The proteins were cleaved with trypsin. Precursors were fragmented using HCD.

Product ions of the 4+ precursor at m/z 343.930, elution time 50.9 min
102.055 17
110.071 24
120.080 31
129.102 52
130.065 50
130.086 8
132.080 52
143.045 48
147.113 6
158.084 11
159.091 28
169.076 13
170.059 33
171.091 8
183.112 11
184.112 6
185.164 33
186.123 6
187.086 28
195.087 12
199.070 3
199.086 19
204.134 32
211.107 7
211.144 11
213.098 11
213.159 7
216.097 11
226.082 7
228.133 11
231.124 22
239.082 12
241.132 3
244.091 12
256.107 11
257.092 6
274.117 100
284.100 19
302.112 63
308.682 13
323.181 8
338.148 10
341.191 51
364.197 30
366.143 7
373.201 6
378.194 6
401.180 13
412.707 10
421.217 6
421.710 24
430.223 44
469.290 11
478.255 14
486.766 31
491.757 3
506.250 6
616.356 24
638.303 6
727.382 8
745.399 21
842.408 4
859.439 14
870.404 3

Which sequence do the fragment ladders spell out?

Converting the precursor at m/z 343.930 (4+) to neutral mass gives 1371.691 Da.

y series, reading in from the C-terminus, initial value water plus a proton (19.018):
y1 147.113: +128.095 = K
y2 204.134: +57.021 = G
y3 341.191: +137.057 = H
y4 469.290: +128.099 = K
y5 616.356: +147.066 = F
y6 745.399: +129.043 = E
y7 859.439: +114.040 = N
Going from the last y ion to the whole peptide (MH+): 513.26 = a gap, not read here

For the b series, read from the N-terminus and start from a proton (1.007):
b2 302.112: +301.105 = possibly D + W (order not shown)
b3 401.180: +99.068 = V

Between the cleavages of b 401.180 and y 859.439, by the precursor mass: 113.09 = L/I

Together the steps give [301.105 Da]VLNEFKHGK, with each open stretch written as its mass. L stands for leucine or isoleucine, which have the same mass.

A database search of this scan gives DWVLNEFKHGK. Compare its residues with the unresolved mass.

DW accounts for the 301.105 gap (calc. 301.106).
Total: 1371.694 Da calculated, 1371.691 Da from the precursor.

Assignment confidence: firm
Ions assigned: y1 = 147.113 | y2 = 204.134 | y3 = 341.191 | y4 = 469.290 | y5 = 616.356 | y5^2 = 308.682 | y6 = 745.399 | y6^2 = 373.201 | y7 = 859.439 | y7^2 = 430.223 | y8^2 = 486.766 | b2 = 302.112 | b3 = 401.180 | y1-H2O = 129.102 | y1-NH3 = 130.086 | y2-H2O = 186.123 | y3-H2O = 323.181 | y6-H2O = 727.382 | y6-H2O^2 = 364.197 | y7-NH3 = 842.408 | y7-H2O^2 = 421.217 | y7-NH3^2 = 421.710 | y8-NH3^2 = 478.255 | b2-H2O = 284.100 | a2 = 274.117 | int VL-CO = 185.164 | int HG = 195.087 | int VL = 213.159 | int NE-CO = 216.097 | int NE-H2O = 226.082 | int LN = 228.133 | int NE = 244.091 | immonium E = 102.055 | immonium H = 110.071 | immonium F = 120.080 | immonium W = 159.091